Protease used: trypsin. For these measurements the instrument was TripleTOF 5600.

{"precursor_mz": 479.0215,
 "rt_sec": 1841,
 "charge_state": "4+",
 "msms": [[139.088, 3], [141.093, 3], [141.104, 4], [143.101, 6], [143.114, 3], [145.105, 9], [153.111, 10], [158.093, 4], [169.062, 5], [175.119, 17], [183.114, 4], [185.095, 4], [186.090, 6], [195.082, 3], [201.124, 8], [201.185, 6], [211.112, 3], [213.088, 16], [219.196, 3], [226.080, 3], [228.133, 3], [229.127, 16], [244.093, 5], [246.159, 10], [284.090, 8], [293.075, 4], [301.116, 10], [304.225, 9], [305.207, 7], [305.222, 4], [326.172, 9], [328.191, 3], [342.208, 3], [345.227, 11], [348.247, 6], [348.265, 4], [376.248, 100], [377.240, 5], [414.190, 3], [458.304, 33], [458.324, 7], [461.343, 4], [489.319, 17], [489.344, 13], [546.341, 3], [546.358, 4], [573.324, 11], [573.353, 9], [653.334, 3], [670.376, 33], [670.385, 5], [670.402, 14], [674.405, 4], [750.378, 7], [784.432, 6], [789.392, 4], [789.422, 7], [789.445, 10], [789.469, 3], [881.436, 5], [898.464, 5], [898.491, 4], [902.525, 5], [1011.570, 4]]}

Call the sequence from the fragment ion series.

The precursor is at m/z 479.0215, its charge is 4+, and its neutral mass is 1912.057 Da.

y ladder (C-terminus first), start = water + proton (19.018):
y1 175.119: +156.101 = R
y2 246.159: +71.040 = A
y3 345.227: +99.068 = V
y4 458.304: +113.077 = L/I
y6 670.385: +212.081 = maybe D + P; order not shown
y7 784.432: +114.047 = N
y8 898.464: +114.032 = N
MH+ minus the last y ion: 1014.60 = a gap of unknown composition

b series, read from the N-terminus, beginning at a proton (1.007):
b1 376.248: +375.241 = A with the terminal +304.21
b3 546.358: +170.110 = maybe A + V, or G + L/I; order not shown
b4 674.405: +128.047 = Q
b5 789.445: +115.040 = D
b6 902.525: +113.080 = L/I

The complement of y 898.464 lies 113.08 from b 902.525: L/I

The steps fix (+304.21)-A(170.110 Da)QDLLNN(212.081 Da)LVAR, where a mass stands for residues that they leave open. Any L could be I.

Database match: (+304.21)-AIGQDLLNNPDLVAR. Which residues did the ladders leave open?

170.110 Da is IG, whose residues add up to 170.106.
212.081 Da is PD, whose residues add up to 212.080.
Its calculated mass is 1912.068 Da, and the precursor gives 1912.057.

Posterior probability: 99%
Ions assigned: {"y1-NH3": 158.093, "y1": 175.119, "int PD": 213.088, "int LN": 228.133, "y2-NH3": 229.127, "int QD": 244.093, "y2": 246.159, "int GQD": 301.116, "int PDL": 326.172, "y3": 345.227, "b1": 376.248, "y4": 458.304, "a2": 461.343, "b3": 546.358, "y6": 670.385, "b4": 674.405, "y7": 784.432, "b5": 789.445, "y8-NH3": 881.436, "y8": 898.464, "b6": 902.525, "y9": 1011.570}